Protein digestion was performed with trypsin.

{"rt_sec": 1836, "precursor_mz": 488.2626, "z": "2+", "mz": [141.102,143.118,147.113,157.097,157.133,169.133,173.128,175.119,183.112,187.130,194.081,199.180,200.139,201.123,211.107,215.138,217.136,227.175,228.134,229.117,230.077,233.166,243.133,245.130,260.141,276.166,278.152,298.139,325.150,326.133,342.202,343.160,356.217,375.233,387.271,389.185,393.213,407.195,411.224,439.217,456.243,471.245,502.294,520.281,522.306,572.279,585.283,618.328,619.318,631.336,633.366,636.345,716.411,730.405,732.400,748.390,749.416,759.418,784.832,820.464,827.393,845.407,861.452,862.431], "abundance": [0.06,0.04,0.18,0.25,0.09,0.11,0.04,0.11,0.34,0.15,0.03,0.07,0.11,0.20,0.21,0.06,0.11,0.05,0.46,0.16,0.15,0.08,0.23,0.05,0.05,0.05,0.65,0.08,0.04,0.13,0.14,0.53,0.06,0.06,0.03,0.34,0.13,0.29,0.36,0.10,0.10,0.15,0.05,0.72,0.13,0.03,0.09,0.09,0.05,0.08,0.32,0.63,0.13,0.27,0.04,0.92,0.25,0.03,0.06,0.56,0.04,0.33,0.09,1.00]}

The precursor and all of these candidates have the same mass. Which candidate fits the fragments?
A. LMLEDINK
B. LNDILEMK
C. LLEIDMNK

Candidate B, LNDILEMK. Per candidate, the matched b and y ions number 3 for A, 10 for B and 4 for C.

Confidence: almost certain, 99%
Assignments:
  147.113 y1 +K
  278.152 y2 +M
  407.195 y3 +E
  520.281 y4 +L
  633.366 y5 +I
  748.390 y6 +D
  862.431 y7 +N
  228.134 b2 +LN
  343.160 b3 +D
  456.243 b4 +I
  260.141 y2-H2O
  389.185 y3-H2O
  845.407 y7-NH3
  211.107 b2-NH3
  325.150 b3-H2O
  326.133 b3-NH3
  439.217 b4-NH3
  200.139 a2
  199.180 int(IL-CO)
  201.123 int(DI-CO)
  215.138 int(LE-CO)
  227.175 int(IL)
  229.117 int(DI)
  230.077 int(ND)
  243.133 int(LE)
  342.202 int(DIL)
  356.217 int(ILE)
  471.245 int(DILE)
Probable second peptide in the scan: GVAINFVTR, 2+, precursor 488.78. Ions: b2 157.097, y1 175.119, y2 276.166, y3 375.233, y4 522.306, y5 636.345, y7 820.464